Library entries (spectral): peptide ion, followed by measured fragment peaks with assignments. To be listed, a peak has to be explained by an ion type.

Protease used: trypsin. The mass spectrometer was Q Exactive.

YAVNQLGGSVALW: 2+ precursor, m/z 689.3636
136.076 (I=196) <Y immonium>
159.092 (I=386) <W immonium>
205.098 (I=1000) <y1>
207.113 (I=177) <a2>
235.108 (I=272) <b2>
318.182 (I=207) <y2>
334.176 (I=52) <b3>
342.178 (I=76) <int. VNQ>
356.194 (I=128) <int. NQL>
448.220 (I=52) <b4>
559.252 (I=64) <b5-NH3>
576.281 (I=76) <b5>
672.338 (I=54) <b6-NH3>
872.429 (I=97) <b9-H2O>
890.438 (I=52) <b9>
Confidence: 99%